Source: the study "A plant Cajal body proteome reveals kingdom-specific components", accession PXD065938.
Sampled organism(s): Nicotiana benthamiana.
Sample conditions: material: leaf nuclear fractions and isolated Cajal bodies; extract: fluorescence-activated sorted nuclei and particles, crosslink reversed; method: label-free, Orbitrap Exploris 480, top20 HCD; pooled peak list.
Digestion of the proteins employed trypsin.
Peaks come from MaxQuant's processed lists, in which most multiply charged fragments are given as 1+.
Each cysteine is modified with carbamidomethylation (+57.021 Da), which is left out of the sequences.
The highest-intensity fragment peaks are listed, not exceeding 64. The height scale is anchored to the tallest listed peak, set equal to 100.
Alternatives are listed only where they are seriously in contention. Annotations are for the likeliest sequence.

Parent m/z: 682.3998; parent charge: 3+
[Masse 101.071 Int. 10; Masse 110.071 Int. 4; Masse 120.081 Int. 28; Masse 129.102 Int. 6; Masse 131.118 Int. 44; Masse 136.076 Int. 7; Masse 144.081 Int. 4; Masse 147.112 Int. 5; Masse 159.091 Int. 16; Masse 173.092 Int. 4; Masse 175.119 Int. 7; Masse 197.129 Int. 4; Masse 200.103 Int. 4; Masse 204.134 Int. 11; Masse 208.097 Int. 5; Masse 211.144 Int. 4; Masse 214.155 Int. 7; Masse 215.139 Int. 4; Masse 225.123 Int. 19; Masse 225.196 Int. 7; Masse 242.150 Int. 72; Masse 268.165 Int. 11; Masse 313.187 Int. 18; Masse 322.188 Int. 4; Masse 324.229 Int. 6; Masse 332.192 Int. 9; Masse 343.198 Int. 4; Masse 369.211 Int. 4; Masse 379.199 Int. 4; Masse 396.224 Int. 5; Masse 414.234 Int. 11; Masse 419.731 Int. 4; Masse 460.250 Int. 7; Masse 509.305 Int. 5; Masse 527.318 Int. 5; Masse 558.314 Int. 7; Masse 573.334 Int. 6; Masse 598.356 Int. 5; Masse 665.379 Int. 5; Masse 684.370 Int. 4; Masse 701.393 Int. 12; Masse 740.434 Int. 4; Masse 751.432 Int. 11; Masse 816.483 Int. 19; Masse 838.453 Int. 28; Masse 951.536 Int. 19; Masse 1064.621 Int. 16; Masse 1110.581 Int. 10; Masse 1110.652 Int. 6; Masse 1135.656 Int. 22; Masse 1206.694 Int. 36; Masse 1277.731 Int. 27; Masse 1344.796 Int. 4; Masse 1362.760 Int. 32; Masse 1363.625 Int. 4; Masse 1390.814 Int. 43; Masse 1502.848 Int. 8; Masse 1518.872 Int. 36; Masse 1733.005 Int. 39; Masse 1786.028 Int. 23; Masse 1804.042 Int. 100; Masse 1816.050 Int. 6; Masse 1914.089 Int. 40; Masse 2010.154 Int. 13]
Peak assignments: 147.112 y1 +K; 204.134 y2 +G; 332.192 y3 +Q; 460.250 y4 +Q; 573.334 y5 +I; 701.393 y6 +Q; 838.453 y7 +H; 419.731 y7^2+; 951.536 y8 +L; 1064.621 y9 +L; 1135.656 y10 +A; 1206.694 y11 +A; 1277.731 y12 +A; 1390.814 y13 +L; 1518.872 y14 +Q; 816.483 y15^2+ +L; 1733.005 y16 +T; 1804.042 y17 +A; 242.150 b2 +LQ; 313.187 b3 +A; 414.234 b4 +T; 527.318 b5 +L; 1344.796 b13; 129.102 y1-H2O; 684.370 y6-NH3; 1786.028 y17-H2O; 1914.089 y18-H2O; 225.123 b2-NH3; 396.224 b4-H2O; 509.305 b5-H2O; 751.432 b7-NH3; 214.155 a2; 173.092 internal-AT; 197.129 internal-TL-H2O; 200.103 internal-QA; 215.139 internal-TL; 343.198 internal-TLQ; 101.071 imm. Q; 110.071 imm. H
Hits:
1) LQATLQLAAALLHQIQQGK (confidence 99%)
Modifications: none | Molecular formula: C91H157N27O26 | Calculated monoisotopic mass: 2044.1793 Da | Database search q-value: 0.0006 | Neutral mass: 2044.178 Da